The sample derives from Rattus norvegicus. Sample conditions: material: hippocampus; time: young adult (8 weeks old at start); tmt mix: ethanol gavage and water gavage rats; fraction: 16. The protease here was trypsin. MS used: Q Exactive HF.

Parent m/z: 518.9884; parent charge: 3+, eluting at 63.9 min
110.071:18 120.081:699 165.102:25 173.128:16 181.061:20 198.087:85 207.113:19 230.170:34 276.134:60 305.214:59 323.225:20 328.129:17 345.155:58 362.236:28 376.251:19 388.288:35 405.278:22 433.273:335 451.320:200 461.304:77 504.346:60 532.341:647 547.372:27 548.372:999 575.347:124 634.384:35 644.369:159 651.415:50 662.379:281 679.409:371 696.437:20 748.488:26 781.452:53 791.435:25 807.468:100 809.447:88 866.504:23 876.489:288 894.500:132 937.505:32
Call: (tmtpro)-QVFQSLPK(tmtpro) (99%)
Mods: a TMTpro tag on the N-terminus and a TMTpro tag on K8
Monoisotopic mass: 1553.9427 Da
Intensity explained: 81%
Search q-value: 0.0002
Precursor neutral mass: 1553.943 Da
Order not fixed by the main ion series: none
Marked peaks: [(451.320, "y1"), (548.372, "y2"), (748.488, "y4"), (433.273, "b1"), (532.341, "b2"), (679.409, "b3"), (807.468, "b4"), (894.500, "b5"), (662.379, "b3-NH3"), (876.489, "b5-H2O"), (405.278, "a1"), (504.346, "a2"), (651.415, "a3"), (866.504, "a5"), (276.134, "int(FQ)"), (120.081, "F immonium"), (305.214, "intact tag")]